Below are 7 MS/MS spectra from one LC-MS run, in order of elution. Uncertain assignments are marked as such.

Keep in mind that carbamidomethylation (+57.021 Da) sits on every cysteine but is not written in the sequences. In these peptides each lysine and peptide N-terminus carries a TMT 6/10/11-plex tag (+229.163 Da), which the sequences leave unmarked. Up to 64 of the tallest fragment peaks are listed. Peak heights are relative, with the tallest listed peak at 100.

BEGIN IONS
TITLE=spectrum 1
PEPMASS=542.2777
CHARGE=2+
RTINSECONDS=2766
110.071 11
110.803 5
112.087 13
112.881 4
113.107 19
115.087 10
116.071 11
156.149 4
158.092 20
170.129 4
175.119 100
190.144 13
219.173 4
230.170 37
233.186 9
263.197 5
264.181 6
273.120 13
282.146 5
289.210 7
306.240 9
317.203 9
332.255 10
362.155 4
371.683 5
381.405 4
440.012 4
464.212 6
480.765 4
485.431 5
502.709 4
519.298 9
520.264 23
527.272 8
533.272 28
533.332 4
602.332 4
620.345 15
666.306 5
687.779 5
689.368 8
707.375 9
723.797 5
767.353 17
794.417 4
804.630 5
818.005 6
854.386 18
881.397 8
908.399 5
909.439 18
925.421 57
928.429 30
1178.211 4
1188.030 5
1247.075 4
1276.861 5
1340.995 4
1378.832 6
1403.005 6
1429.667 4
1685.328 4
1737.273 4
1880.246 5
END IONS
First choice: STTTSSDR
Confidence: good
Not ruled out: none close
Molecular formula: C39[13C]4H75N12[15N]O19; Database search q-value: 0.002
Ions assigned: y_1 175.119 | y_4 464.212 | y_6 666.306 | y_7 767.353 | b_1 317.203 | b_3 519.298 | b_4 620.345 | b_5 707.375 | b_6 794.417 | b_7 909.439 | y_1-NH3 158.092 | y_2-NH3 273.120 | b_4-H2O 602.332 | b_5-H2O 689.368 | a_1 289.210 | parent-H2O++ 533.272 | immonium R-NH3 112.087 | tag ion 230.170

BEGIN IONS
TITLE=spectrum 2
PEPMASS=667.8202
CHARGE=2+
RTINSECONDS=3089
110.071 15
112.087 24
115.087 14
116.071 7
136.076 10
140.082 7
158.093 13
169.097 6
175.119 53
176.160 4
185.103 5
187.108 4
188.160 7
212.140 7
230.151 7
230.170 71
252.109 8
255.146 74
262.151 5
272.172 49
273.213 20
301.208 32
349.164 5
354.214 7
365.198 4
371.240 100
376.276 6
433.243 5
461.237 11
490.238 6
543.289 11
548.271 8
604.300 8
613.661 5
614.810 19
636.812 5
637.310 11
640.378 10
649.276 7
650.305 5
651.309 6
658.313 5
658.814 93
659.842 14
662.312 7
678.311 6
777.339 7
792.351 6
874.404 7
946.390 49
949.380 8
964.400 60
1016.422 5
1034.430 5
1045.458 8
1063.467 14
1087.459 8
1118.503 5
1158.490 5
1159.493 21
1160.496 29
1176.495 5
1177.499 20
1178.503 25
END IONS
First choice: unidentified

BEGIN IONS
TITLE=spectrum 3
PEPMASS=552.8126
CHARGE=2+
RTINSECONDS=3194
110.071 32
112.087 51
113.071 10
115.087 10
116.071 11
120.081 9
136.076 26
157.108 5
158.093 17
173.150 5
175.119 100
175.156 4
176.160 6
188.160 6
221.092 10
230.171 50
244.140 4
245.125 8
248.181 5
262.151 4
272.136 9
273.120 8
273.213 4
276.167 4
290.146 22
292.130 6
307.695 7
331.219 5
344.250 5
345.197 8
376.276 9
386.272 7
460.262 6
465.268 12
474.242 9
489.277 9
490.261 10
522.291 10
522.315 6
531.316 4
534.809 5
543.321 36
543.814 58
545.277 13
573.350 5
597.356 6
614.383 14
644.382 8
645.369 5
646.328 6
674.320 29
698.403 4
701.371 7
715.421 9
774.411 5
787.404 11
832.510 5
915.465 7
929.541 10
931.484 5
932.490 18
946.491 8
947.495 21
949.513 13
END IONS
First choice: TEIAAQSR
Confidence: good
Not ruled out: none close
Molecular formula: C43[13C]4H82N13[15N]O16; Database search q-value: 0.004
Ions assigned: y_1 175.119 | y_2 262.151 | y_6 645.369 | y_7 774.411 | b_1 331.219 | b_2 460.262 | b_3 573.350 | b_4 644.382 | b_5 715.421 | y_1-H2O 157.108 | y_1-NH3 158.093 | y_2-H2O 244.140 | y_2-NH3 245.125 | parent-H2O++ 543.814 | immonium R-NH3 112.087 | tag ion 230.171

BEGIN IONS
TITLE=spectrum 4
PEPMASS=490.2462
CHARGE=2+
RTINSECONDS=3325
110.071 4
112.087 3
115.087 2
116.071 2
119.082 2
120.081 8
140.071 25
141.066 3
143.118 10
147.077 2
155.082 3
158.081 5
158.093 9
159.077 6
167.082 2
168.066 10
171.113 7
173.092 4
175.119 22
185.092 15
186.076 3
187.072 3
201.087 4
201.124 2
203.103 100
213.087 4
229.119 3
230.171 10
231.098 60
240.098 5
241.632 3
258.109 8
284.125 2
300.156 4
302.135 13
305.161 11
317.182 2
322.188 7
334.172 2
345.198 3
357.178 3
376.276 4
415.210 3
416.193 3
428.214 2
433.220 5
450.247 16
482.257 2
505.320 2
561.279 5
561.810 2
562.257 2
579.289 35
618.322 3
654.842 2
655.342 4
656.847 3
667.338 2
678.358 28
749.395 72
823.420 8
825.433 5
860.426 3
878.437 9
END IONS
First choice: no peptide assigned

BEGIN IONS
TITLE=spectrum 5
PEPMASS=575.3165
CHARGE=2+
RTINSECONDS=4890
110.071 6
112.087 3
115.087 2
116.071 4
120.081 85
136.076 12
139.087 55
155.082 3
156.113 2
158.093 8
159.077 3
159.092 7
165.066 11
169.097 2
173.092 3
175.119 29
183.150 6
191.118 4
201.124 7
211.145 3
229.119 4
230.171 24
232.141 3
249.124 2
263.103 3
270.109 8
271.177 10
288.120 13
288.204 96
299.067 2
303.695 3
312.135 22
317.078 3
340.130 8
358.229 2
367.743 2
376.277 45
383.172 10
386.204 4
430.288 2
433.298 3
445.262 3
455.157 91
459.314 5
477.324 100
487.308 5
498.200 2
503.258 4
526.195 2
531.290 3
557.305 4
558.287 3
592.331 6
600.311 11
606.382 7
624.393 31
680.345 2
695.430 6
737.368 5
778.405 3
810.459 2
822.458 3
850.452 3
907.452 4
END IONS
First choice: no reliable match

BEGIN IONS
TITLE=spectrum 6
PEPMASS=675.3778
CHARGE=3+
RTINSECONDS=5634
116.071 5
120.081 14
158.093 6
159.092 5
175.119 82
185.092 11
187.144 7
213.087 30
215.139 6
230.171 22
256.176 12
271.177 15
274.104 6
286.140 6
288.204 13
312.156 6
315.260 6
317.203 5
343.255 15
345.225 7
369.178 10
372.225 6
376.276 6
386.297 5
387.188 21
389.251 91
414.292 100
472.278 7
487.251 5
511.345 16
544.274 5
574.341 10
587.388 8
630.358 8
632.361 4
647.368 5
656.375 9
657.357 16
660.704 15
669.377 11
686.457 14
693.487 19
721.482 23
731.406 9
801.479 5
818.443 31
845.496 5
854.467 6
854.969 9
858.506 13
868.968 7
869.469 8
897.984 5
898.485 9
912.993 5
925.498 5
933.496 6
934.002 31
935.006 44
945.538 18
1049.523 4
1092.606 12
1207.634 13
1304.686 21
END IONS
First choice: no confident match
Seems to contain ions of: LAPPIPDFSGDVSLVLR [z=3] - y_1 175.119 | y_2 288.204 | b_2 414.292 | b_3 511.345 | y_5 587.388 | y_6 686.457 | b_5 721.482 | y_7 801.479 | y_8 858.506 | y_9 945.538 | y_10 1092.606 | y_11 1207.634 | y_12 1304.686

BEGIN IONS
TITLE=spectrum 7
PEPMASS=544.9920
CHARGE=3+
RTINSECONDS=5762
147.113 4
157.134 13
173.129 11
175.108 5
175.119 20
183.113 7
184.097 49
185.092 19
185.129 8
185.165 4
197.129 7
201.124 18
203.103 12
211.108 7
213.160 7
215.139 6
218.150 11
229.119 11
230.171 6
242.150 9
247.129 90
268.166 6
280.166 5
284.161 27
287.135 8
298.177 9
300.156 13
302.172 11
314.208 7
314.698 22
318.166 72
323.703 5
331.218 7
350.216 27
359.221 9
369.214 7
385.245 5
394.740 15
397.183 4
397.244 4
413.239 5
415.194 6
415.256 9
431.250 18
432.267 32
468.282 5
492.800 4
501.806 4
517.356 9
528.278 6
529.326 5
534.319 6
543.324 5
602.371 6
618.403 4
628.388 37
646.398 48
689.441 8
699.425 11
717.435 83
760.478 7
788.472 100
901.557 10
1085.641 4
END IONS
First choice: unknown

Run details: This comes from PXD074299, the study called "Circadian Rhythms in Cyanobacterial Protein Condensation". Origin (species): Synechococcus elongatus PCC 7942 = FACHB-805. Recorded for this sample: strain: PCC 7942; time: dawn; extract: soluble supernatant fraction. Proteins were proteolysed with trypsin. Note that the data were acquired on Orbitrap Fusion Lumos with HCD fragmentation.